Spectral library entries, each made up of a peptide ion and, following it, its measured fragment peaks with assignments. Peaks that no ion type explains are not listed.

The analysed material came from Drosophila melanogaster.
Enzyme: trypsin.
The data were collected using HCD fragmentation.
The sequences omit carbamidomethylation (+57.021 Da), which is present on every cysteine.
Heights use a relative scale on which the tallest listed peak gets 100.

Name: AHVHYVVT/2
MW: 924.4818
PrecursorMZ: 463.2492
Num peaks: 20
102.0558 12 y1-18
110.0720 37 imm. H
120.0662 39 y1
136.0763 100 imm. Y
201.1238 12 y2-18
209.1040 23 b2
219.1348 31 y2
237.1350 9 int HV
301.1304 7 int HY
304.6517 40 b5^2+
308.1727 21 b3
354.1859 25 b6^2+
400.1989 22 int VHY
417.2360 11 a4
445.2318 75 b4
499.2690 9 int VHYV
580.3019 29 a5
608.2962 97 b5
679.3723 17 a6
707.3652 62 b6
How sure: 99%

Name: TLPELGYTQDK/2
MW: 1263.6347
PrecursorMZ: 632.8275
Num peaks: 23
101.0717 10 imm. Q
129.1029 32 y1-18
130.0868 8 y1-17
136.0763 25 imm. Y
147.1134 16 y1
187.1449 100 a2
199.1086 41 int PE-28
215.1398 20 b2
227.1035 62 int PE
243.1345 9 int EL
262.1408 8 y2
300.1568 6 int ELG
340.1876 15 int LPE
390.1993 5 y3
491.2484 14 y4
516.7559 4 y9-18^2+
525.7607 36 y9^2+
654.3118 10 y5
711.3337 48 y6
824.4180 68 y7
935.4482 5 y8-18
953.4595 28 y8
1050.5144 52 y9
How sure: 99%